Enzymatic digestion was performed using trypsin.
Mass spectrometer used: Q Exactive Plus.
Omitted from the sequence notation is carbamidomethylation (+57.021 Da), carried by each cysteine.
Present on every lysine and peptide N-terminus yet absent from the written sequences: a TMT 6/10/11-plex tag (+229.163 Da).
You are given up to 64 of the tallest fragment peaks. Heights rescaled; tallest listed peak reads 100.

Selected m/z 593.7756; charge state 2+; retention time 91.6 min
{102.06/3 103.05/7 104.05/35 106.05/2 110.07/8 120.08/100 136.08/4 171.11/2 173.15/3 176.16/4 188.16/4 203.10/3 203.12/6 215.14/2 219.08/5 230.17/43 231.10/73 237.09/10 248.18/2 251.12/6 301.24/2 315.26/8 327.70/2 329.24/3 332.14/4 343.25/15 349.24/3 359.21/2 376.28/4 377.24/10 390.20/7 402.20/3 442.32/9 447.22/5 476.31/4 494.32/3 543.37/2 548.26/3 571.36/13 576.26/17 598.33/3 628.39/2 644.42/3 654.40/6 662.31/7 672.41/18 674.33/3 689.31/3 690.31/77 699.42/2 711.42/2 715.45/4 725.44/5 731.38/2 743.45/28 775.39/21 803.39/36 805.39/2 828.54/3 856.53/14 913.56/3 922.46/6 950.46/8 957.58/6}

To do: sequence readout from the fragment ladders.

The precursor appears at m/z 593.7756 with charge 2+; its neutral mass is 1185.537 Da.

Take a proton (1.007) as the start and read the b series from the N-terminus:
b1 390.20: +389.19 = C(+57.02) with the terminal +229.16
b2 447.22: +57.02 = G
b3 576.26: +129.04 = E
b4 690.31: +114.05 = N
b5 803.39: +113.08 = L/I
b6 950.46: +147.07 = F
The gap from the last b ion to the whole peptide (MH+, less water) is 218.07, which corresponds to a gap that could be A + M(+15.99), or M + S

Result: CGENLF[218.07], incomplete where a mass is shown. Each L may be isoleucine.

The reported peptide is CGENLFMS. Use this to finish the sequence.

- MS: calculated 218.073, observed 218.07
The whole peptide comes to 1185.536 Da, against 1185.537 measured.

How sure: almost certain, 99%
Peak annotations: {"y(1)": 106.05, "y(2)": 237.09, "b(1)": 390.20, "b(2)": 447.22, "b(3)": 576.26, "b(4)": 690.31, "b(5)": 803.39, "b(6)": 950.46, "y(2)-H2O": 219.08, "a(4)": 662.31, "a(5)": 775.39, "a(6)": 922.46, "imm. E": 102.06, "imm. M": 104.05, "imm. F": 120.08, "intact tag": 230.17}